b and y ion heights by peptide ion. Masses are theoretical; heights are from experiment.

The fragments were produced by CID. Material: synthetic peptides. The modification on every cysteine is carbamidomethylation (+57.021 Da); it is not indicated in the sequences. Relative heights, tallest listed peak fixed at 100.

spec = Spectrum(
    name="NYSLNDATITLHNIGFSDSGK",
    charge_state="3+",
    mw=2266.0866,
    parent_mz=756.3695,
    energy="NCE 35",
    mz=np.array([247.1163, 278.1135, 291.1663, 349.1612, 365.1456, 405.7032, 406.1932, 478.2296, 493.2253, 531.2542, 587.7962, 592.2725, 638.3200, 640.2937, 672.3331, 694.8621, 697.3151, 707.2995, 729.3546, 745.3859, 778.3366, 780.9045, 785.8966, 810.3992, 814.4073, 838.4179, 879.3843, 895.4394, 924.4421, 931.4576, 951.9814, 988.9711, 992.4683, 1061.5011, 1077.0291, 1093.5160, 1174.5851, 1206.6001, 1275.6328, 1489.7645, 1560.8016, 1774.8759]),
    intensity=np.array([1, 20, 2, 1, 4, 1, 1, 2, 3, 2, 2, 4, 21, 1, 2, 6, 9, 4, 5, 33, 3, 7, 3, 3, 2, 15, 3, 77, 3, 2, 100, 3, 2, 4, 5, 1, 1, 1, 1, 1, 1, 1]),
    ion=["y5++", "b2", "y3", "y7++", "b3", "y8++", "y4", "b4", "y5", "y10++", "y11++", "b5", "y12++", "y6", "b12++", "y13++", "y7", "b6", "b13++", "y14++", "b7", "y15++", "b14++", "y8", "b15++", "y16++", "b8", "y17++", "y9", "b17++", "y18++", "b18++", "b9", "y10", "y20++", "b10", "y11", "b11", "y12", "y14", "y15", "b16"]
)

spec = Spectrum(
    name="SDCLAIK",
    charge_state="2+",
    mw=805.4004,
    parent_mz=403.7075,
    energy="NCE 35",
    mz=np.array([147.1128, 203.0663, 260.1969, 302.6780, 331.2340, 360.1915, 363.0969, 444.3181, 476.1810, 547.2181, 604.3487, 660.3021, 719.3756]),
    intensity=np.array([18, 33, 18, 7, 16, 3, 8, 15, 5, 16, 100, 24, 7]),
    ion=["y1", "b2", "y2", "y5++", "y3", "y6++", "b3", "y4", "b4", "b5", "y5", "b6", "y6"]
)

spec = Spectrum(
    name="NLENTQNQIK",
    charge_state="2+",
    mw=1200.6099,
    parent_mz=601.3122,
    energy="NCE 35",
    mz=np.array([228.1343, 260.1969, 315.6821, 357.1768, 366.2060, 388.2554, 471.2198, 487.7487, 502.2984, 544.2908, 572.2675, 630.3569, 700.3260, 731.4046, 814.3690, 845.4476, 942.4276, 974.4902, 1055.5116]),
    intensity=np.array([41, 13, 1, 25, 1, 8, 11, 7, 33, 16, 14, 18, 14, 28, 4, 71, 11, 100, 25]),
    ion=["b2", "y2", "y5++", "b3", "y6++", "y3", "b4", "y8++", "y4", "y9++", "b5", "y5", "b6", "y6", "b7", "y7", "b8", "y8", "b9"]
)